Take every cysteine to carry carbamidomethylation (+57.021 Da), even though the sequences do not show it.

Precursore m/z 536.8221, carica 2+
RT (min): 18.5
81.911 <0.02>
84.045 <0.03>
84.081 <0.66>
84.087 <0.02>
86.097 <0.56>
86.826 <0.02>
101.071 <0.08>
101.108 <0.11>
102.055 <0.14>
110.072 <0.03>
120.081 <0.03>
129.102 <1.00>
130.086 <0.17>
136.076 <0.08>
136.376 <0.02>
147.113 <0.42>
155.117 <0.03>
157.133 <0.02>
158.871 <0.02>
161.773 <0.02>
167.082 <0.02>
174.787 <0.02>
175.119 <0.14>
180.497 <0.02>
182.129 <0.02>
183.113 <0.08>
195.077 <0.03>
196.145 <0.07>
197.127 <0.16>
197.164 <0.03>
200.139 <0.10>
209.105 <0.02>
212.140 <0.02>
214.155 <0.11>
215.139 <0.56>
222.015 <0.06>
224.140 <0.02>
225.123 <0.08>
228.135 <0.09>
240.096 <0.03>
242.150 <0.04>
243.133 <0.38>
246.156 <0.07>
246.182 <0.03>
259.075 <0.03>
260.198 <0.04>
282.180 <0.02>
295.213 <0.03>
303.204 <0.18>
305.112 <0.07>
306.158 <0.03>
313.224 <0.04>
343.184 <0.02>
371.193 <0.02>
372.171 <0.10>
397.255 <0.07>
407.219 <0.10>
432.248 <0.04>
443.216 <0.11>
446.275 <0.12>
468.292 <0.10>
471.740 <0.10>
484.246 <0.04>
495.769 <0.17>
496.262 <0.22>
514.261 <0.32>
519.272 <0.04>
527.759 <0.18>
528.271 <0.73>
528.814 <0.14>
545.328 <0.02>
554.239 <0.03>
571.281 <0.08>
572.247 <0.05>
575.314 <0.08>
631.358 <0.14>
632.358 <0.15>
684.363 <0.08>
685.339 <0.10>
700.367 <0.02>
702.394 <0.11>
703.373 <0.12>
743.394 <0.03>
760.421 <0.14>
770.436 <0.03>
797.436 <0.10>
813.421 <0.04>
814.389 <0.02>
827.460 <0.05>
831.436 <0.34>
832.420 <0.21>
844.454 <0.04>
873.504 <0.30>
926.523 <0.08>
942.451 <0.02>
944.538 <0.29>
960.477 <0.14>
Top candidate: KALQSLEGVK
How sure: 99%
Modifications: none
Elemental formula: C47H85N13O15
Calculated monoisotopic mass: 1071.6288 Da
Mass error: +0.8 ppm
Protein's organism: Psylliodes chrysocephalus
Order taken from the database: none
Fragment matches: 84.045 imm. E-18, 84.081 imm. K-17, 86.097 imm. L/I, 101.071 imm. Q, 101.108 a1, 102.055 imm. E, 129.102 y1-18, 130.086 y1-17, 147.113 y1, 182.129 b2-18, 183.113 b2-17, 200.139 b2, 246.182 y2, 295.213 b3-18, 303.204 y3, 313.224 b3, 432.248 y4, 545.328 y5, 632.358 y6, 743.394 y7-17, 760.421 y7, 770.436 b7, 827.460 b8, 873.504 y8, 926.523 b9, 944.538 y9
Looks chimeric with: LEEAYAHIK/2 at m/z 537.29, with 243.133 b2, 260.198 y2, 397.255 y3, 443.216 b4, 468.292 y4, 631.358 y5, 702.394 y6, 831.436 y7, 960.477 y8

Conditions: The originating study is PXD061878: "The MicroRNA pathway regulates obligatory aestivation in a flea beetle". Sample: Psylliodes chrysocephalus. Conditions of this sample: material: whole body, adult females (pool of 4). The peptides result from digestion with trypsin. Tandem mass spectra were obtained on Q Exactive by means of HCD fragmentation.